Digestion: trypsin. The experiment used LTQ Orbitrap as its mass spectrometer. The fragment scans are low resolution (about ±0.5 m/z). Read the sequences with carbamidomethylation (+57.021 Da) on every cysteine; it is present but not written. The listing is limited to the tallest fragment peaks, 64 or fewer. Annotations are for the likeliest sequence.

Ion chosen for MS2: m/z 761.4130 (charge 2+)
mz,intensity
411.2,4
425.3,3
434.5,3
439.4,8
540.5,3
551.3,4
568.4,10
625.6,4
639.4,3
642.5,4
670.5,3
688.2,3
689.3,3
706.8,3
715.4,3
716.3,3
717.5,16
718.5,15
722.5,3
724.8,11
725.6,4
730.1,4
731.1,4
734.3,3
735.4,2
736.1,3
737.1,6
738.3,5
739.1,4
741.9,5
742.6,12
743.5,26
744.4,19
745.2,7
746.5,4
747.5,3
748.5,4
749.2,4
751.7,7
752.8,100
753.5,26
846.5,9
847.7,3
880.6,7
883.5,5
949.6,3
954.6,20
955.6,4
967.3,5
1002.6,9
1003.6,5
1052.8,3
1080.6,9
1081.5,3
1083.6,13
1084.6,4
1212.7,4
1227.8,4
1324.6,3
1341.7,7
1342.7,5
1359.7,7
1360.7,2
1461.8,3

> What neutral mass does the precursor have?
The value is 1520.811 Da, the product of (m/z − 1.00728) and 2.

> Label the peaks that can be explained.
ion	m/z
a3	411.2
y3-NH3	425.3
b3	439.4
b4-NH3	551.3
b4	568.4
b5	639.4
y5	642.5
b6-H2O	734.3
precursor-H2O++	752.8
b7	880.6
y7	883.5
b8-H2O	949.6
y8	954.6
y8 iso1	955.6
b9	1080.6
b9 iso1	1081.5
y9	1083.6
y9 iso1	1084.6
y10	1212.7
b10	1227.8
b11-NH3	1324.6
y11	1359.7
y11 iso1	1360.7

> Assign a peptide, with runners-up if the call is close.
R[Label:13C(6)]FEEALQSIFNR[Label:13C(6)]
Confidence in the match: 0.99

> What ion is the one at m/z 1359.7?
Assignment for m/z 1359.7: y11, i.e. the last 11 residues (FEEALQSIFNR), charge 1+.

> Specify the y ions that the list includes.
y5, y7, y8, y9, y10 and y11.